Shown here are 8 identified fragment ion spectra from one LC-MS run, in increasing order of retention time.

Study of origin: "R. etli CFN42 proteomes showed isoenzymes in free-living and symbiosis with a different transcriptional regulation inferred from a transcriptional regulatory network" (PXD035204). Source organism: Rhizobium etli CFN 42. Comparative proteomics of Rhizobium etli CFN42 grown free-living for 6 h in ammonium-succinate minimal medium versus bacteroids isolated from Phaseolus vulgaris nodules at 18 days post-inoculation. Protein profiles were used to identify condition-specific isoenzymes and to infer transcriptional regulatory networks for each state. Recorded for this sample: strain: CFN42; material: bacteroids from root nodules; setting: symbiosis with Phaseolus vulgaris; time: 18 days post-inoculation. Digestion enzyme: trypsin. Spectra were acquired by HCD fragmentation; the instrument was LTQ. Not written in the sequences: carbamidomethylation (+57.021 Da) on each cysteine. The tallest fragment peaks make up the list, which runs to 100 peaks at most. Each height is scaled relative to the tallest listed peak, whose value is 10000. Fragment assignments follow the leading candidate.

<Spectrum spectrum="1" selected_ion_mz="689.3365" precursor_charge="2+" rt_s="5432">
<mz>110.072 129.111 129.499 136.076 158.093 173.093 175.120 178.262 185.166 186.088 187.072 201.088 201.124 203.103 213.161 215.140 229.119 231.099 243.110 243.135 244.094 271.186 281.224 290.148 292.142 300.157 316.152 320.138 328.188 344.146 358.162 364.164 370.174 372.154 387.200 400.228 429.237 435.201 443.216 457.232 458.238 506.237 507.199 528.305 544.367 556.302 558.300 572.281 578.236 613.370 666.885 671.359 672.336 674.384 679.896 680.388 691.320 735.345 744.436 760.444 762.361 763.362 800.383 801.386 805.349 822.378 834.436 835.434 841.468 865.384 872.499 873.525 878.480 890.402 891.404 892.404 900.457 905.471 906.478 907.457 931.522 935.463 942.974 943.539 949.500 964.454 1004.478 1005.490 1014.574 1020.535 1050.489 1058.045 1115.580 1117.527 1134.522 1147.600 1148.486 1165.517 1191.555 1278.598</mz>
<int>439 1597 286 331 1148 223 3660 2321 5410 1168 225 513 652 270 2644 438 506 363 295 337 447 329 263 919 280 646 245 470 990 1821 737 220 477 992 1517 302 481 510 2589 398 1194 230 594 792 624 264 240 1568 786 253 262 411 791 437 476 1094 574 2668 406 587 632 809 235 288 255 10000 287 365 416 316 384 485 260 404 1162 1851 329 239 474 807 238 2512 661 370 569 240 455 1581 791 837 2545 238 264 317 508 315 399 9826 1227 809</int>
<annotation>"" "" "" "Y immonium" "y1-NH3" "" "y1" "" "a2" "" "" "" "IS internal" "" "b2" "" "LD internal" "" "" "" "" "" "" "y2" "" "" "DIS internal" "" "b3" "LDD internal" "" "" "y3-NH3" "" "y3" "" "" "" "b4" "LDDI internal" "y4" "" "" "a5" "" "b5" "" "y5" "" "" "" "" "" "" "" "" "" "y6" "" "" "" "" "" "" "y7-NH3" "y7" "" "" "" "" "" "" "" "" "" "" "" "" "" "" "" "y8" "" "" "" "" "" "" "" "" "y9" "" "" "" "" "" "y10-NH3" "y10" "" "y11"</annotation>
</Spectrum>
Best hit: VLDDISYNAPDR 99%
Monoisotopic mass: 1376.6572 Da
Another precursor seems to contribute: NAGEIEALAGCDR (2+), giving 186.088 = b2, 243.110 = b3, 372.154 = b4, 507.199 = y4, 578.236 = y5, 691.320 = y6, 762.361 = y7, 891.404 = y8

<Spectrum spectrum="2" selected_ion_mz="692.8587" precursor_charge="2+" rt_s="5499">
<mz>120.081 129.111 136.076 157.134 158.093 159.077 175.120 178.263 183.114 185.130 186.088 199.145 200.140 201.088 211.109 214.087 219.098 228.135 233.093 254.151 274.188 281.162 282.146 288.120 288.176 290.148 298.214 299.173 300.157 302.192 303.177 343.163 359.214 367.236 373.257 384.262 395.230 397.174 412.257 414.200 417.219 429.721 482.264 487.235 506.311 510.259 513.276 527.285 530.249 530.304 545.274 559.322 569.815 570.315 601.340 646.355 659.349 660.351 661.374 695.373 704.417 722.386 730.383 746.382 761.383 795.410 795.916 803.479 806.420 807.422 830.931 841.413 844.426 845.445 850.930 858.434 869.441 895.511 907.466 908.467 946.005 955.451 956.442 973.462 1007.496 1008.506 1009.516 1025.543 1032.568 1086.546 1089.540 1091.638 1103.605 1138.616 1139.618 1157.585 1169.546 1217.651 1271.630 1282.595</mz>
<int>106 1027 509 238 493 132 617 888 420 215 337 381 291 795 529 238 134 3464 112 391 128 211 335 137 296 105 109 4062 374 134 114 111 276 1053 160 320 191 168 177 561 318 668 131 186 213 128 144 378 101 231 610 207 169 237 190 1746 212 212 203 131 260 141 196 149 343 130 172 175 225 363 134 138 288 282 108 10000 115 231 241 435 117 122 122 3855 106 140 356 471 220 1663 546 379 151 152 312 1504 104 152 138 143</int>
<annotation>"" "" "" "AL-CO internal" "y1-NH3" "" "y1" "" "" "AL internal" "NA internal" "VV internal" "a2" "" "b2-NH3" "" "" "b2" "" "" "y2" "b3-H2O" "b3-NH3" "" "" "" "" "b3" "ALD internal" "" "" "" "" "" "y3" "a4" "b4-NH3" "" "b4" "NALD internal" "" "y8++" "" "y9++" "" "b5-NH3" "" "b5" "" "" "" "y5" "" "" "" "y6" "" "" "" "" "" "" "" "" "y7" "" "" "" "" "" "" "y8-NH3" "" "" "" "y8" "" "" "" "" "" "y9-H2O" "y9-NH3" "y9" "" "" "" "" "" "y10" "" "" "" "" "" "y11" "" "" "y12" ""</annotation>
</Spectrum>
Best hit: LNALDPDSGEVVR 99%
Monoisotopic mass: 1383.6994 Da

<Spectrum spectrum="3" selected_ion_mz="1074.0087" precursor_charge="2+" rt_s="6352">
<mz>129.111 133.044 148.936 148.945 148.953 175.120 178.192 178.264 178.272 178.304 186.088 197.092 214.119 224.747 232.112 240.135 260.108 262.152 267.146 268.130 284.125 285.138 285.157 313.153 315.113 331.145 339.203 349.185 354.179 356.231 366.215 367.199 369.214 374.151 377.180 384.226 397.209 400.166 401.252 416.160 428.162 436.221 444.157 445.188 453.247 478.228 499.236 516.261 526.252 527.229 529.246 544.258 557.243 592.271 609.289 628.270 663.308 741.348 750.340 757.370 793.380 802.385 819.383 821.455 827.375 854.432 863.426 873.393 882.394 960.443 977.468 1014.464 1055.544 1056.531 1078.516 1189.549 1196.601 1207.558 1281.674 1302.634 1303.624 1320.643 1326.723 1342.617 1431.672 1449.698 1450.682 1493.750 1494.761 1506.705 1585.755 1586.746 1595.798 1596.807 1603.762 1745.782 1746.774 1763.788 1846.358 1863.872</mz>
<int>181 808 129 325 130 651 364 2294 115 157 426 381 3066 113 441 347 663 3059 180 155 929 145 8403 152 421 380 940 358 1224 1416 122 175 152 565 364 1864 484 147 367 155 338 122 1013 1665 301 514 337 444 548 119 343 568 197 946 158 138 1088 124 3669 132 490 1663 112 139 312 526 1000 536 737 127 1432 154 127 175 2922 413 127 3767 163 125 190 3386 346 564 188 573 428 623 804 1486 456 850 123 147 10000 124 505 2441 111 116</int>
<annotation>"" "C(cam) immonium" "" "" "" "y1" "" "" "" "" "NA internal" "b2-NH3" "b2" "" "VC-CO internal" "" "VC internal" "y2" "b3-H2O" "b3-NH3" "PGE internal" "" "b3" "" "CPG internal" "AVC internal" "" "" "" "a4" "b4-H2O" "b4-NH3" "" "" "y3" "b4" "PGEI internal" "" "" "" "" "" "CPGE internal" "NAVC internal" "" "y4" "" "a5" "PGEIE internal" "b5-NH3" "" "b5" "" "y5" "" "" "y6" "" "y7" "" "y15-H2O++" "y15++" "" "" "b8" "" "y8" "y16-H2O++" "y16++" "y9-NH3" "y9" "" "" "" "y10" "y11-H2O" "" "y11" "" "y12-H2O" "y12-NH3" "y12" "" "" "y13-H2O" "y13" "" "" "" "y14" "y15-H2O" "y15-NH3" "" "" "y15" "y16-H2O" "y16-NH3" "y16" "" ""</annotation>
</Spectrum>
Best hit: VNAVCPGEIETNISANTDSR 99%
Monoisotopic mass: 2145.9961 Da

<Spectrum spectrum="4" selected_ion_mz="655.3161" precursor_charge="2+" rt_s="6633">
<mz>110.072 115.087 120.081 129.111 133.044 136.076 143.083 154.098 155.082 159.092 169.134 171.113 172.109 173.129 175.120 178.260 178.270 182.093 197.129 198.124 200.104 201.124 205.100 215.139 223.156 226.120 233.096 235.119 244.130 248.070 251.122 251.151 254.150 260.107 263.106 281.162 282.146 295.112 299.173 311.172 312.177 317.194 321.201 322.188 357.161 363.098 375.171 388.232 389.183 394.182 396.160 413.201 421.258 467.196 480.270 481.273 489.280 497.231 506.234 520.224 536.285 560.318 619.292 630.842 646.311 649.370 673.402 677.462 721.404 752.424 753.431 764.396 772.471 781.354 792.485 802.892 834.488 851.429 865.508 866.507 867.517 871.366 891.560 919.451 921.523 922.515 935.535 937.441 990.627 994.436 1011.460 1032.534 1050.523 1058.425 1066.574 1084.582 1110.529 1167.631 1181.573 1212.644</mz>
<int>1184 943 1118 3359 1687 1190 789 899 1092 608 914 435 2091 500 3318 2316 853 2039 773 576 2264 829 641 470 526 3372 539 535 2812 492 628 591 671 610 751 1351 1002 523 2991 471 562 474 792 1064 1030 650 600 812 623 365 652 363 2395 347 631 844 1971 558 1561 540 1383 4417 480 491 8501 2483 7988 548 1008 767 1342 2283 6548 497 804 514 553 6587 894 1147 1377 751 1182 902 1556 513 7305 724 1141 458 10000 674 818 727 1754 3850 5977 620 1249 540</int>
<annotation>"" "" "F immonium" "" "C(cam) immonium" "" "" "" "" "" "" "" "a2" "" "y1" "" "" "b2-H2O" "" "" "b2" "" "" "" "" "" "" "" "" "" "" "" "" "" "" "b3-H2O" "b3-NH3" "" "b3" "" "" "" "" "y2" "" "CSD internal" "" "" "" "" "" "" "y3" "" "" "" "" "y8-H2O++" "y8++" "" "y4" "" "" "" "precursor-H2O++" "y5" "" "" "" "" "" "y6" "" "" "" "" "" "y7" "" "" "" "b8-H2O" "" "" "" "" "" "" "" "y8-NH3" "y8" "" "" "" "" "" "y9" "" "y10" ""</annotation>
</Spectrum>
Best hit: QAVCSDLDVFR 99%
Monoisotopic mass: 1308.6132 Da
Another precursor seems to contribute: AATMYVLATAAAR (2+), giving 143.083 = b2, 244.130 = b3, 317.194 = y3, 375.171 = b4, 388.232 = y4, 489.280 = y5, 560.318 = y6, 673.402 = y7, 772.471 = y8, 935.535 = y9, 1066.574 = y10, 1167.631 = y11

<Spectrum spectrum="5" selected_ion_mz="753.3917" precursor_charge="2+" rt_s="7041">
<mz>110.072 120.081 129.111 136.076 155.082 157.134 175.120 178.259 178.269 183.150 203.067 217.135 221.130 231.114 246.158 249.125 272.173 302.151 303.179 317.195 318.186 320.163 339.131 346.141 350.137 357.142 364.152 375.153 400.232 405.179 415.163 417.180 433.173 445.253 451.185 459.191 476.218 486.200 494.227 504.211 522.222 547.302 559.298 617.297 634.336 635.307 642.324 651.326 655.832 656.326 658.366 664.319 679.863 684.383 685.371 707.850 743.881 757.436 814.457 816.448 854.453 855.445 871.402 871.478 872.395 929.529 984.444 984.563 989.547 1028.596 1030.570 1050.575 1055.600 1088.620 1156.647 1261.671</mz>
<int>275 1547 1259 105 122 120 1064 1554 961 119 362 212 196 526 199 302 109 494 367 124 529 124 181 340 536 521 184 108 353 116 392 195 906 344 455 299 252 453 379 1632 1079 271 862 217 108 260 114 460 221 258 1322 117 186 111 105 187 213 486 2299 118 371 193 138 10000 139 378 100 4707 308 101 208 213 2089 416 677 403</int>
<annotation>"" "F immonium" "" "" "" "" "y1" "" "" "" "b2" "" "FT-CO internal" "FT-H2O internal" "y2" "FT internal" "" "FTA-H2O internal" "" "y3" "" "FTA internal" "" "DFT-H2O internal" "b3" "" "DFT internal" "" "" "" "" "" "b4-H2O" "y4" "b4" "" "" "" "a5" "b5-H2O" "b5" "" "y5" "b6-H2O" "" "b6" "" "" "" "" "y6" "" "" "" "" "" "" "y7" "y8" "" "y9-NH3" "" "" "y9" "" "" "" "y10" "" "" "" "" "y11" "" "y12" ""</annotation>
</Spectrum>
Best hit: SDFTAIGGVVNQAAR 99%
Monoisotopic mass: 1504.7634 Da

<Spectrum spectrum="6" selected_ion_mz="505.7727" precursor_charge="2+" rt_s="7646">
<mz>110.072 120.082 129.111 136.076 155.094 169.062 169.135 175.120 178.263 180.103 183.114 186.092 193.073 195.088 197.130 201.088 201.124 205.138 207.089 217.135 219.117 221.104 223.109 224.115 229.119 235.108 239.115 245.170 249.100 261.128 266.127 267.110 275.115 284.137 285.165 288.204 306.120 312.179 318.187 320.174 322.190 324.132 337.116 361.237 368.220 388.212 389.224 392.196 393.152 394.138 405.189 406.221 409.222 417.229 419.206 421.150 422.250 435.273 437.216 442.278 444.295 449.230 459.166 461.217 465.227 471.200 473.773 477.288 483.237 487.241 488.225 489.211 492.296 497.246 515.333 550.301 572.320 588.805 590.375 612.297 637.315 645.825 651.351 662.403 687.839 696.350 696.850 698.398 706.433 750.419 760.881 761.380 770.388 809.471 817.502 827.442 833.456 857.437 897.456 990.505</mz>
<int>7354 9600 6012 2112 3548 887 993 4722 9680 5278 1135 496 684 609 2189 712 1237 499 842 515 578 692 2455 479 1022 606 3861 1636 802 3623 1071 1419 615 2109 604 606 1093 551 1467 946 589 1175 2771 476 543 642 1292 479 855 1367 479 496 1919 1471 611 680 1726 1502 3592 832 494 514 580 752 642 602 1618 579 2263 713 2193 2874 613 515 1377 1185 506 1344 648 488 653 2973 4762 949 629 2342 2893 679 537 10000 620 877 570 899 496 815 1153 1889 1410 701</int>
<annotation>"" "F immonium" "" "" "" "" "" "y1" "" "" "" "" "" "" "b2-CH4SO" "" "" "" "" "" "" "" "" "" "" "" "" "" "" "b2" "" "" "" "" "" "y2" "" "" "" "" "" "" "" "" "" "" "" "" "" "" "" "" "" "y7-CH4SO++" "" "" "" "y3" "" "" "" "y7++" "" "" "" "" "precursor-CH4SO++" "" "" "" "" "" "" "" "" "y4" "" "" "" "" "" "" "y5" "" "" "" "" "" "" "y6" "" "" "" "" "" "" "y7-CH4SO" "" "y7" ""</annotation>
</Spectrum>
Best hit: LM(ox)VTDFIR 99%
Monoisotopic mass: 1009.5267 Da
Another precursor seems to contribute: AEFFAGLVR (2+), giving 201.088 = b2, 444.295 = y4, 515.333 = y5, 662.403 = y6, 809.471 = y7

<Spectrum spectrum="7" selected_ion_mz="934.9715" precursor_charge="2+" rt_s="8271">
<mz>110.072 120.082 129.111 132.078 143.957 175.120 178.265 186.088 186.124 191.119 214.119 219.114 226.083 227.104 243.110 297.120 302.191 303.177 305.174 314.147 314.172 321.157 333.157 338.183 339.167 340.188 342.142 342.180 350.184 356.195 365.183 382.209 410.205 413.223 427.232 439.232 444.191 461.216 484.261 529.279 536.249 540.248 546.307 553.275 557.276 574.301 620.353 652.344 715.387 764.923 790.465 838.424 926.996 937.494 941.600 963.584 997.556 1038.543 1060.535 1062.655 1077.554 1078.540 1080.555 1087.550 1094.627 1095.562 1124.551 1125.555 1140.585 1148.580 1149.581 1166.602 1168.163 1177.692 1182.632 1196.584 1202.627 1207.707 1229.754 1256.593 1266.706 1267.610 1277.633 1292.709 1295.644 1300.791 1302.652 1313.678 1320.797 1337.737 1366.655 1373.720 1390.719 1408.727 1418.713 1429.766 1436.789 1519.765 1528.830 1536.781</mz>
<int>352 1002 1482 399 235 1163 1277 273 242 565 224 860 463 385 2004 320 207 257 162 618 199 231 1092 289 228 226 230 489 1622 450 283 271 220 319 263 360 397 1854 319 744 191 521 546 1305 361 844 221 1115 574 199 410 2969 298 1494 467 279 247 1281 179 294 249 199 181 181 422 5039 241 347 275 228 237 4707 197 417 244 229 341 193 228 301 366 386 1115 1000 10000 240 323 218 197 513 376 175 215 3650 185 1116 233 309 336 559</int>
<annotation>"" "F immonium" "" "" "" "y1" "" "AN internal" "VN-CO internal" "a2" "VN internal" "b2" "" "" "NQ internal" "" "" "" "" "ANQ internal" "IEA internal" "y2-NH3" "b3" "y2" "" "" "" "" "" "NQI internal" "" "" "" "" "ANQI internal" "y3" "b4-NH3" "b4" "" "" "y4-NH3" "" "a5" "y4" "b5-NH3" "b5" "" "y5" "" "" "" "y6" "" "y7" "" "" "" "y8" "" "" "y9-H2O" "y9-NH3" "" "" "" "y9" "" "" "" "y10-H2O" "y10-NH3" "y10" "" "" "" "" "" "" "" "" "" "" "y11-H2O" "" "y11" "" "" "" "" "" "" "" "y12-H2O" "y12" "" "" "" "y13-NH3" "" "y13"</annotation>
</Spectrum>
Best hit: FANQIEAGTVWVNTYR 99%
Monoisotopic mass: 1867.9217 Da

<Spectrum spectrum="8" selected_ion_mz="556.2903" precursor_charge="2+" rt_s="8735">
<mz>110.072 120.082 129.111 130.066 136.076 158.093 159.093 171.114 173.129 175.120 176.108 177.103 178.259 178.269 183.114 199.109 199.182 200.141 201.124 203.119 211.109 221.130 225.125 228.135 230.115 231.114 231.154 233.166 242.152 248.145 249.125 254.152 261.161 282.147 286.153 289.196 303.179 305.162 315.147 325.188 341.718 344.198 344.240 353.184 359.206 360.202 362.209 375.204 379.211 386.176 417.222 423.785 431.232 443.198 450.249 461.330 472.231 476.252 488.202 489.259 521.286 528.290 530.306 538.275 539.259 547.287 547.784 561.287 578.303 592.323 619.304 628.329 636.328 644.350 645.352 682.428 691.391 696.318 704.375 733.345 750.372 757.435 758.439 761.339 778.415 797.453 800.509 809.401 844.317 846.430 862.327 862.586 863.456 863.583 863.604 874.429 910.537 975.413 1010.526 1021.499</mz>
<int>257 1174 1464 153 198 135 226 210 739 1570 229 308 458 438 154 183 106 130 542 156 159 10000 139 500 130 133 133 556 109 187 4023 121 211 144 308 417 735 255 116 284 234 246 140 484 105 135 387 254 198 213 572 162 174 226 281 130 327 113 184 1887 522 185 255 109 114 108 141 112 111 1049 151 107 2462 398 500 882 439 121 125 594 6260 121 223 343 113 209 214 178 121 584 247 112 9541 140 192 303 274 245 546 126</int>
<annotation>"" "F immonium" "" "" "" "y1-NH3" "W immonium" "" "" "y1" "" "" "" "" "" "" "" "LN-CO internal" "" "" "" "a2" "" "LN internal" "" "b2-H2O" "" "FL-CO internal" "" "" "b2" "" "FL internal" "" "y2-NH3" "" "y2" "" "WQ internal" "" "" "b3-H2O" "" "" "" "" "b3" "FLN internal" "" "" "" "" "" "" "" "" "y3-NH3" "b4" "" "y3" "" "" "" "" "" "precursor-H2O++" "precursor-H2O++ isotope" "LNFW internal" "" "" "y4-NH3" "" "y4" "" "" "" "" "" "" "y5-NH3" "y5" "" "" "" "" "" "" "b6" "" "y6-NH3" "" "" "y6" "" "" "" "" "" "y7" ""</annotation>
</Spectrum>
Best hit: TFLNFWQR 99%
Monoisotopic mass: 1110.5611 Da